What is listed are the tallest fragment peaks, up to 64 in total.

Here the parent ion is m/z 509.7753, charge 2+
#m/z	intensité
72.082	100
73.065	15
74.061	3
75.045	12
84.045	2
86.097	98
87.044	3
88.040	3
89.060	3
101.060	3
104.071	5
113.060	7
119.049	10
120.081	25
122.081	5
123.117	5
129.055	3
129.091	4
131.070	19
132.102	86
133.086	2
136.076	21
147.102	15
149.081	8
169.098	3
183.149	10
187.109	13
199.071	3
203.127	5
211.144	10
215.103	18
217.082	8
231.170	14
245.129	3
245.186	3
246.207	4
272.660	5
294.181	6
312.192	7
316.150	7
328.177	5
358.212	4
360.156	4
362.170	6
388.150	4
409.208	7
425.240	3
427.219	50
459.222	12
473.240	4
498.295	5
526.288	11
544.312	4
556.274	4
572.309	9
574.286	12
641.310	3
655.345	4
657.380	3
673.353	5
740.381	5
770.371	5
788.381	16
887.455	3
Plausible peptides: {"VDFPITDVL": "99%"}
Calculated mass: 1017.5383 Da | Error: -2.2 ppm | Bonds covered: 7 of 8 | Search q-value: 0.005 | From protein: Activating signal cointegrator 1 complex subunit 3 (ASCC3, Q8N3C0) | Protein positions: 1676-1684 | Precursor neutral mass: 1017.536 Da | Residues the ladder does not order: V1-D2
Explained peaks: Imm-V = 72.082; Imm-T = 74.061; Imm-L/I = 86.097; Imm-D = 88.040; Imm-F = 120.081; y1 = 132.102; int. PI-CO = 183.149; a2 = 187.109; int. TD-H2O = 199.071; int. PI = 211.144; b2 = 215.103; int. TD = 217.082; y2 = 231.170; int. FP = 245.129; int. PIT-H2O = 294.181; int. PIT = 312.192; int. TDV = 316.150; int. FPI = 358.212; int. DFP = 360.156; b3 = 362.170; int. PITD = 427.219; b4 = 459.222; int. DFPI = 473.240; int. PITDV = 526.288; a5 = 544.312; b5 = 572.309; b6-H2O = 655.345; y6 = 657.380; b6 = 673.353; b7-H2O = 770.371; b7 = 788.381; b8 = 887.455

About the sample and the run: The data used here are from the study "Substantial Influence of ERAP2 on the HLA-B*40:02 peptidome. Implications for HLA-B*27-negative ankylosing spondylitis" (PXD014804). This one is from Homo sapiens. Sample details: strain: HMy2.C1R transfected with HLA-B*40:02; material: B lymphoblastoid cells; extract: HLA class I-bound peptides (W6/32 immunoaffinity, acid elution). Digestion protocol: none (no protease). Recorded with HCD fragmentation (instrument: Q Exactive).